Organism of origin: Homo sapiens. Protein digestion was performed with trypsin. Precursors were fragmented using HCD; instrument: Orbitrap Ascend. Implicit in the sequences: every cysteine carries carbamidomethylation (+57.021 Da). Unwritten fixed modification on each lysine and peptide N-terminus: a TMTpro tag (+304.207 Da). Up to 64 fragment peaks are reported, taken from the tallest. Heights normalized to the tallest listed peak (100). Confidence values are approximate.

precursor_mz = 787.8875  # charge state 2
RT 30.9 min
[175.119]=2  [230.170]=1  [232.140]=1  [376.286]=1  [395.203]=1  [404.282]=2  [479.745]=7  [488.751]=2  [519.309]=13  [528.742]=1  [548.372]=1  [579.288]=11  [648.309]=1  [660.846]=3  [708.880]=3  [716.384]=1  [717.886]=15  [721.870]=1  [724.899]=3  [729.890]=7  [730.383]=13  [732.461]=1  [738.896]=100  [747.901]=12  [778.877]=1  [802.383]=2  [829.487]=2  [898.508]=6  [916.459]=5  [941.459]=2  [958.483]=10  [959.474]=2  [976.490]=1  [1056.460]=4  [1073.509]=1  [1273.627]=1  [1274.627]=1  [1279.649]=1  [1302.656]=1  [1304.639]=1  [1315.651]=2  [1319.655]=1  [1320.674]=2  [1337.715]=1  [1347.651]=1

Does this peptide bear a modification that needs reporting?
Yes. To report: phosphorylation on S6.

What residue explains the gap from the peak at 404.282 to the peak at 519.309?
The spacing comes out at 115.027. That corresponds to aspartate (D), residue mass 115.027.

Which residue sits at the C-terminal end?
Arginine (R).

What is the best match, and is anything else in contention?
1. VDGPRS(+79.97)PSYGR	99%

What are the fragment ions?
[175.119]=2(y_1)  [230.170]=1(unassigned)  [232.140]=1(y_2)  [376.286]=1(a_1)  [395.203]=1(y_3)  [404.282]=2(b_1)  [479.745]=7(y_9-H3PO4^2+)  [488.751]=2(unassigned)  [519.309]=13(b_2)  [528.742]=1(unassigned)  [548.372]=1(unassigned)  [579.288]=11(y_5)  [648.309]=1(y_6-H3PO4)  [660.846]=3(unassigned)  [708.880]=3(unassigned)  [716.384]=1(unassigned)  [717.886]=15(unassigned)  [721.870]=1(unassigned)  [724.899]=3(unassigned)  [729.890]=7(unassigned)  [730.383]=13(unassigned)  [732.461]=1(unassigned)  [738.896]=100(prec-H3PO4^2+)  [747.901]=12(unassigned)  [778.877]=1(prec-H2O^2+)  [802.383]=2(unassigned)  [829.487]=2(b_5)  [898.508]=6(b_6-H3PO4)  [916.459]=5(unassigned)  [941.459]=2(unassigned)  [958.483]=10(y_9-H3PO4)  [959.474]=2(unassigned)  [976.490]=1(unassigned)  [1056.460]=4(y_9)  [1073.509]=1(y_10-H3PO4)  [1273.627]=1(unassigned)  [1274.627]=1(unassigned)  [1279.649]=1(unassigned)  [1302.656]=1(unassigned)  [1304.639]=1(unassigned)  [1315.651]=2(unassigned)  [1319.655]=1(unassigned)  [1320.674]=2(unassigned)  [1337.715]=1(unassigned)  [1347.651]=1(unassigned)

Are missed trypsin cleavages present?
No cut occurred after R5, so the count is 1.